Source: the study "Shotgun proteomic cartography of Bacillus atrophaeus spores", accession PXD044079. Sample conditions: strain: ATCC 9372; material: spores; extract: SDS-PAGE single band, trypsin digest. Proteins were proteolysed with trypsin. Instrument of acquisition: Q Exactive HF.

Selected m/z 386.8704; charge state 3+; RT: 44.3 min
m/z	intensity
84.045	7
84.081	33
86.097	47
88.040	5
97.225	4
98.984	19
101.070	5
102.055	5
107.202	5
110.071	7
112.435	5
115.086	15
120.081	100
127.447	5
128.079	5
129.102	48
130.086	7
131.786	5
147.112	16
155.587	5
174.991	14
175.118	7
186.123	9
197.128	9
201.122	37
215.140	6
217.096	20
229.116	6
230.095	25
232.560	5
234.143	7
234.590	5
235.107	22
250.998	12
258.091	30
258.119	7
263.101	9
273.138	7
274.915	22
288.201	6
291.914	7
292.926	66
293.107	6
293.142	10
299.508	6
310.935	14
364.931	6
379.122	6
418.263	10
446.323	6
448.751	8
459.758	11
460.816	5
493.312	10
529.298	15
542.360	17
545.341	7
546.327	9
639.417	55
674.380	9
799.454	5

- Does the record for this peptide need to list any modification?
  Yes, record carbamidomethylation on C4.

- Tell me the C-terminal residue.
  Lysine, symbol K.

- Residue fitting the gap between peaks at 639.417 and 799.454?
  The spacing comes out at 160.037. That corresponds to cysteine (C) with carbamidomethylation, residue mass 160.031.

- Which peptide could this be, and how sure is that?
  1. FDPC(+57.02)PPIGKK (0.99)

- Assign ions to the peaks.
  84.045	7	unassigned
84.081	33	Imm-K-17
86.097	47	Imm-L/I
88.040	5	Imm-D
97.225	4	unassigned
98.984	19	unassigned
101.070	5	unassigned
102.055	5	unassigned
107.202	5	unassigned
110.071	7	unassigned
112.435	5	unassigned
115.086	15	unassigned
120.081	100	Imm-F
127.447	5	unassigned
128.079	5	unassigned
129.102	48	y1-18
130.086	7	y1-17
131.786	5	unassigned
147.112	16	y1
155.587	5	unassigned
174.991	14	unassigned
175.118	7	unassigned
186.123	9	unassigned
197.128	9	unassigned
201.122	37	unassigned
215.140	6	unassigned
217.096	20	unassigned
229.116	6	unassigned
230.095	25	unassigned
232.560	5	unassigned
234.143	7	unassigned
234.590	5	unassigned
235.107	22	a2
250.998	12	unassigned
258.091	30	unassigned
258.119	7	unassigned
263.101	9	b2
273.138	7	unassigned
274.915	22	unassigned
288.201	6	unassigned
291.914	7	unassigned
292.926	66	unassigned
293.107	6	unassigned
293.142	10	unassigned
299.508	6	unassigned
310.935	14	unassigned
364.931	6	unassigned
379.122	6	unassigned
418.263	10	unassigned
446.323	6	unassigned
448.751	8	y8^2+
459.758	11	unassigned
460.816	5	unassigned
493.312	10	internal-PPIGK
529.298	15	unassigned
542.360	17	y5
545.341	7	unassigned
546.327	9	unassigned
639.417	55	y6
674.380	9	unassigned
799.454	5	y7

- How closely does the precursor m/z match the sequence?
  The mass error is -0.8 ppm, as the calculated m/z is 386.8707.

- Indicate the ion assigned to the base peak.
  The identity of the m/z 120.081 peak is Imm-F: the immonium ion of phenylalanine.

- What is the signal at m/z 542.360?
  At m/z 542.360: y5, corresponding to the last 5 residues (PIGKK), charge 1+.